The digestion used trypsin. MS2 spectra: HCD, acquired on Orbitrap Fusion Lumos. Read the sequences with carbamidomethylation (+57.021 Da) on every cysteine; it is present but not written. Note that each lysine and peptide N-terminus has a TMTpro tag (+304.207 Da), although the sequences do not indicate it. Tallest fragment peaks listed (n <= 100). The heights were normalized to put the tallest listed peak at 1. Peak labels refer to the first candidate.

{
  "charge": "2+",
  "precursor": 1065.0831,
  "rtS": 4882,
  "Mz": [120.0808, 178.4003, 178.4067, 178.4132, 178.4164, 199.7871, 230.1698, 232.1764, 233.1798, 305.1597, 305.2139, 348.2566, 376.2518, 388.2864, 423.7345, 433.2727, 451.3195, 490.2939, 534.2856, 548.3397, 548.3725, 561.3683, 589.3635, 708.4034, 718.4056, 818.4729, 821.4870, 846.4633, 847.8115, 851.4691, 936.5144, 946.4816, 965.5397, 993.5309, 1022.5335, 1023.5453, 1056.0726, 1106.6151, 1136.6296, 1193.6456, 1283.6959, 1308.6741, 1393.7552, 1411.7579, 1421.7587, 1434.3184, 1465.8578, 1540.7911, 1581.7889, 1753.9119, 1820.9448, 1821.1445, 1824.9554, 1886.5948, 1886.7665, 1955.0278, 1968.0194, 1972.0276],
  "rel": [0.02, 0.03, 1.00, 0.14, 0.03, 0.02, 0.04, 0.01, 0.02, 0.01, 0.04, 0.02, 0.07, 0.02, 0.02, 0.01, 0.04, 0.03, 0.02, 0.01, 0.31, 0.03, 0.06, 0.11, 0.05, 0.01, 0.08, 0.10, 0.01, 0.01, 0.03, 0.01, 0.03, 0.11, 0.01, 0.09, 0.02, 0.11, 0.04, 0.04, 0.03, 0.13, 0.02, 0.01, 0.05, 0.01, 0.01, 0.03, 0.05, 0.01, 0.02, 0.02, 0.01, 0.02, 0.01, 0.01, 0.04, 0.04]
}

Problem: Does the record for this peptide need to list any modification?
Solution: No, there is none to report.

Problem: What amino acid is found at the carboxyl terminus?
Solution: K, that is, lysine.

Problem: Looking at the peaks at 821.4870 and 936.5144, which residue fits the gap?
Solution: A difference of 115.0274 is observed; it matches aspartate (D), residue mass 115.0269.

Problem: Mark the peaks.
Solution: y1 +K = 451.3195, y2 +P = 548.3725, y3 +C = 708.4034, y4 +I = 821.4870, y5 +D = 936.5144, y6 +S = 1023.5453, y7 +I = 1136.6296, y8 +F = 1283.6959, y9 +Q = 1411.7579, y10 +E = 1540.7911, y13 +GGV = 1753.9119, b1 +A = 376.2518, b2 +G = 433.2727, b3 +G = 490.2939, b4 +V = 589.3635, b5 +E = 718.4056, b6 +Q = 846.4633, b7 +F = 993.5309, b8 +I = 1106.6151, b9 +S = 1193.6456, b10 +D = 1308.6741, b11 +I = 1421.7587, b12 +C = 1581.7889, y9-H2O = 1393.7552, a1 = 348.2566, a4 = 561.3683, a6 = 818.4729, a7 = 965.5397, precursor-H2O^2+ = 1056.0726, F immonium = 120.0808, tag ion = 305.2139

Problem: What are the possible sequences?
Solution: AGGVEQFISDICPK
Est. probability: 0.99

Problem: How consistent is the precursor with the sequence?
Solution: Against the calculated m/z of 1065.0815, the error is +1.5 ppm.

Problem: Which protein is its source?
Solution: CD9 antigen (CD9, P21926), residues 156 to 169.

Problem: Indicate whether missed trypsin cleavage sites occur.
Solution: None present.

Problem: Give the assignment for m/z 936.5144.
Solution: m/z 936.5144 is y5: the last 5 residues (DICPK), charge 1+.